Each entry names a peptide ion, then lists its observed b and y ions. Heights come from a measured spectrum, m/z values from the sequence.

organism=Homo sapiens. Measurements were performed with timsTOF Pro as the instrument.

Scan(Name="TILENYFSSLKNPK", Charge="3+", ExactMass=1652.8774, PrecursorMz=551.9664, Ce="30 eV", mass_to_charge=[358.2085,486.3035,599.3168,599.3875,663.8381,720.3801,734.3719,773.4516,920.5200], h=[672,308,390,451,477,487,1000,241,267], assignment=["y3+","y4+","y10++","y5+","y11++","y12++","b6+","y7+","y8+"])

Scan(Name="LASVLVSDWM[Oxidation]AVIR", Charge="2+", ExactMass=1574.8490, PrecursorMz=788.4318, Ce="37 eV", mass_to_charge=[272.1605,288.2030,371.2289,387.2714,458.3085,484.3130,583.3813,605.3439,670.4134,785.4404,791.4233,906.4502,993.4822,1092.5507,1205.6348,1304.7031,1391.7351], h=[511,854,781,467,1000,643,562,569,584,525,358,788,540,752,292,489,66], assignment=["b3+","y2+","b4+","y3+","y4+","b5+","b6+","y5+","b7+","b8+","y6+","y7+","y8+","y9+","y10+","y11+","y12+"])

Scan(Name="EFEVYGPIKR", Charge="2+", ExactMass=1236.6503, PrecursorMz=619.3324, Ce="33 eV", mass_to_charge=[277.1183,303.2139,406.1609,505.2293,513.3508,570.3722,733.4355,832.5040,935.4509,961.5466,1108.6150], h=[312,309,211,115,303,826,1000,401,276,319,105], assignment=["b2+","y2+","b3+","b4+","y4+","y5+","y6+","y7+","b8+","y8+","y9+"])

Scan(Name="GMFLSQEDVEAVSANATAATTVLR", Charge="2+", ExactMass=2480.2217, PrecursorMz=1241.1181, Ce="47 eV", mass_to_charge=[288.2030,488.3191,589.3668,660.4039,664.3123,731.4410,793.3549,832.4887,903.5258,908.3818,1007.4503,1017.5687,1088.6058,1136.4928,1175.6378,1207.5299,1274.7063,1306.5984], h=[1000,921,911,475,960,614,951,327,436,713,594,396,495,634,446,346,782,564], assignment=["y2+","y4+","y5+","y6+","b6+","y7+","b7+","y8+","y9+","b8+","b9+","y10+","y11+","b10+","y12+","b11+","y13+","b12+"])

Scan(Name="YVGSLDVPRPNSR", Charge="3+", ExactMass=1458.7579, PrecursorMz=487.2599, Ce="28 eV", mass_to_charge=[363.7039,413.2381,470.7516,473.2467,527.2936,599.3204,599.8144,648.8546,726.4006,825.4689,940.4959], h=[785,1000,562,507,646,618,778,507,340,188,62], assignment=["y6++","y7++","y8++","y4+","y9++","y11++","b11++","y12++","y6+","y7+","y8+"])

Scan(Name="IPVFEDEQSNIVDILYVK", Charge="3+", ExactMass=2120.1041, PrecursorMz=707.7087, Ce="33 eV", mass_to_charge=[522.3286,635.4127,701.3505,750.4396,830.3931,849.5081,958.4517,962.5921,1045.4836,1076.6350,1159.5266,1163.6670], h=[708,835,505,845,650,573,379,1000,466,398,447,485], assignment=["y4+","y5+","b6+","y6+","b7+","y7+","b8+","y8+","b9+","y9+","b10+","y10+"])

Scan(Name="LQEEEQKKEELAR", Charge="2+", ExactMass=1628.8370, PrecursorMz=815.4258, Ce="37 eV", mass_to_charge=[500.2351,617.3253,745.4203,873.5153,1142.5688], h=[1000,525,842,358,475], assignment=["b4+","y5+","y6+","y7+","b9+"])

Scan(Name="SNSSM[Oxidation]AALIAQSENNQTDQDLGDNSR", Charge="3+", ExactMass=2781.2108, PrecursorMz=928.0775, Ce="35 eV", mass_to_charge=[548.2423,560.7469,661.3264,665.2559,776.3533,778.3400,891.4241,946.4043,962.4612,1002.9463,1019.4388,1090.5198,1120.4866], h=[467,679,401,153,533,460,401,671,248,1000,372,525,380], assignment=["y5+","y10++","y6+","b7+","y7+","b8+","b9+","y17++","b10+","y18++","y9+","b11+","y10+"])

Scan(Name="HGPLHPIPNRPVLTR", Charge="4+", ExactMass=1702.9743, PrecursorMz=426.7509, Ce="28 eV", mass_to_charge=[195.0876,271.6453,276.1666,292.1404,371.2401,389.2507,405.2245,428.2616,476.7880,488.3191,533.3300,542.2834,581.8564,585.3719,706.9279,741.4730,752.4202,849.4730,855.5159,952.5687,1162.7054], h=[204,229,165,321,367,183,1000,200,771,142,256,356,471,315,336,119,169,179,169,112,85], assignment=["b2+","b5++","y2+","b3+","y6++","y3+","b4+","y7++","y8++","y4+","y9++","b5+","y10++","y5+","y12++","y6+","b7+","b8+","y7+","y8+","y10+"])

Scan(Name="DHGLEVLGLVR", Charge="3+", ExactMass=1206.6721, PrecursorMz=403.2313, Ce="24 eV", mass_to_charge=[274.1874,423.1987,444.2929,449.7896,552.2413,557.3770], h=[317,267,503,56,1000,348], assignment=["y2+","b4+","y4+","y8++","b5+","y5+"])

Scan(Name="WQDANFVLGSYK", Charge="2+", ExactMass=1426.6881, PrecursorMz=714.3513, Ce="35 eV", mass_to_charge=[310.1761,315.1452,397.2082,430.1721,454.2296,501.2092,567.3137,615.2521,666.3821,813.4505,861.3890,927.4935,998.5306,1113.5575,1241.6161], h=[487,473,392,446,514,378,1000,399,628,365,270,149,351,743,203], assignment=["y2+","b2+","y3+","b3+","y4+","b4+","y5+","b5+","y6+","y7+","b7+","y8+","y9+","y10+","y11+"])

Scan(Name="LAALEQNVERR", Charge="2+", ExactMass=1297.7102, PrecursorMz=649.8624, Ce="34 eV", mass_to_charge=[256.1656,460.2627,673.3740,740.3937,1114.5963,1124.6058], h=[1000,990,559,490,549,186], assignment=["b3+","y3+","y5+","b7+","y9+","b10+"])